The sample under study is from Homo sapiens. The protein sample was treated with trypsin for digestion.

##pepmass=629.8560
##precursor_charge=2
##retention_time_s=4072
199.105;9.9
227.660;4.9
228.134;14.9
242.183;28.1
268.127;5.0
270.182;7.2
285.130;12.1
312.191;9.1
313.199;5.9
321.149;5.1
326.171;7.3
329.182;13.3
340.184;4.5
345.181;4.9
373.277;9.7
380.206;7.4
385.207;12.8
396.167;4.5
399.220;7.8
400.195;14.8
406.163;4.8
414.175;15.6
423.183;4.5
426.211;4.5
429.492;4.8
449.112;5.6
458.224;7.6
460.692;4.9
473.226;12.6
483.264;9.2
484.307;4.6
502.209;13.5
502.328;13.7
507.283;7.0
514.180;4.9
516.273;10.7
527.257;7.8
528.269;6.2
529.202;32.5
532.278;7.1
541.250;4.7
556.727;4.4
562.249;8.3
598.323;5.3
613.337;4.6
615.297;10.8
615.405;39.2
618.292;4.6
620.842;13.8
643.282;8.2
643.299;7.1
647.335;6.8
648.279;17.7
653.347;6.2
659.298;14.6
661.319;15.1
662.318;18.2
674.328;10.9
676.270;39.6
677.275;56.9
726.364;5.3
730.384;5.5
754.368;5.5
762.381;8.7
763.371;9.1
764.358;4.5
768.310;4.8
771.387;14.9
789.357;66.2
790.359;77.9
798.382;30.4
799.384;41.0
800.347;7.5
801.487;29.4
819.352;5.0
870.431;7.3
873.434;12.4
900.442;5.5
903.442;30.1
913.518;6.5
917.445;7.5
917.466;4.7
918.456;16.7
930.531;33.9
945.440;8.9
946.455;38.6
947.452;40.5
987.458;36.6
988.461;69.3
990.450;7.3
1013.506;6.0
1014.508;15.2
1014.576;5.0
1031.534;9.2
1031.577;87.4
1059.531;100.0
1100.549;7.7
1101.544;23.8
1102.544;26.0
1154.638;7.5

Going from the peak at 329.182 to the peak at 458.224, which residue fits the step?
The peaks are 129.042 apart, matching glutamate (E) with residue mass 129.043.

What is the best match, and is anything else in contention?
1. NLTEWIEILK (firm)

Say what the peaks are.
b2+ (228.134), b3+ (329.182), y3+ (373.277), b4+ (458.224), y4-H2O+ (484.307), y4+ (502.328), y8-H2O++ (507.283), y5+ (615.405), y6+ (801.487), y7+ (930.531), y8+ (1031.577)